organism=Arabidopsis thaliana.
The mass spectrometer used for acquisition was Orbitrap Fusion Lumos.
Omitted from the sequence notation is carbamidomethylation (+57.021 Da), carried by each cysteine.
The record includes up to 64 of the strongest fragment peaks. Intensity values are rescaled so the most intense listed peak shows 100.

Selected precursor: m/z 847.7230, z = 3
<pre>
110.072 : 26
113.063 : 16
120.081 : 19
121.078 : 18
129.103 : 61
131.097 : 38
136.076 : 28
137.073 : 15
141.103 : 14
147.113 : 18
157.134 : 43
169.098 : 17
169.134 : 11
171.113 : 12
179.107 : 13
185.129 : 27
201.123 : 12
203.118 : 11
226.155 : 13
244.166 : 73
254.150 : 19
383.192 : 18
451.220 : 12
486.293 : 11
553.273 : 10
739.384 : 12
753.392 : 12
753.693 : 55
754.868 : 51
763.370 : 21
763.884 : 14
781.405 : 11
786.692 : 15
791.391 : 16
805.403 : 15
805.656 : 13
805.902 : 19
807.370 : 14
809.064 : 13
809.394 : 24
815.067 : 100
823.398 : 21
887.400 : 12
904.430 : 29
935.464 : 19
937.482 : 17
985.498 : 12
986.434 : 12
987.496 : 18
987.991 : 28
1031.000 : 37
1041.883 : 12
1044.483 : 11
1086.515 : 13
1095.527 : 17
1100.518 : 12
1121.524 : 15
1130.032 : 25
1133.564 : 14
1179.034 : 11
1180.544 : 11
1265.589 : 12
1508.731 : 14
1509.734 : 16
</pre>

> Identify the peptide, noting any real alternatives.
ALS(ph)ESTNLHPFMTKSESDELPK 95%

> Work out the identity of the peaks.
precursor-H3PO4+++ (815.067), y2 (244.166), y1-H2O (129.103), y13++ (754.868), a2 (157.134), y18++ (1031.000), y8 (904.430), y17++ isotope (987.991), b2 (185.129), imm. H (110.072), y20-H3PO4++ (1130.032), y14++ (823.398), b3-H3PO4 (254.150), b9-H3PO4 (935.464), imm. F (120.081), y1 (147.113), y17++ (987.496), b4-H3PO4 (383.192), y19++ (1095.527), y13 isotope (1509.734), y13 (1508.731), y10 (1133.564), y2-H2O (226.155), y19-H2O++ (1086.515), y8-NH3 (887.400), b20-H3PO4++ (1100.518), y4 (486.293), y20++ (1179.034)

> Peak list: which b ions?
b2.